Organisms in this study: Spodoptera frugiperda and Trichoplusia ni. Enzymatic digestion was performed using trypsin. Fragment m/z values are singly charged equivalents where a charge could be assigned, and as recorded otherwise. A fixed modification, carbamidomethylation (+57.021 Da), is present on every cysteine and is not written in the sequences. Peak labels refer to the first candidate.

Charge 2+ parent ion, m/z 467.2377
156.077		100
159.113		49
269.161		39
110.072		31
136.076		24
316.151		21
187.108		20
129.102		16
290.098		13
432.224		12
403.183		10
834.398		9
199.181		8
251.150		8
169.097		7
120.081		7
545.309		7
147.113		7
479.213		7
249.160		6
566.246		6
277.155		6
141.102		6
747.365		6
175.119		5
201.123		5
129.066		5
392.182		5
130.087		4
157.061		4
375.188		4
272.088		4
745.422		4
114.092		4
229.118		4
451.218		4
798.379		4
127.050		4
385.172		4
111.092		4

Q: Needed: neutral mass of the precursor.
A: 932.461 Da, i.e. (m/z − 1.00728) × 2.

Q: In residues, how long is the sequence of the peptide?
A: 8 amino acid residues.

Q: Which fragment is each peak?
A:
110.07	imm. H
136.08	imm. Y
156.08	y1
159.11	a2
169.10	b2-H2O
187.11	b2
201.12	internal DL-CO
229.12	internal DL
249.16	internal LY-CO
251.15	y2-H2O
269.16	y2
272.09	internal SSD-H2O
277.16	internal LY
290.10	internal SSD
316.15	internal SDL
392.18	internal DLY
403.18	internal SSDL
432.22	y3
479.21	internal SDLY
545.31	y4
747.37	y6
834.40	y7

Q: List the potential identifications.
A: VSSDLYLH
Confidence: secure

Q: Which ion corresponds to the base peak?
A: The peak at m/z 156.077 belongs to y1, i.e. the last residue (H), charge 1+.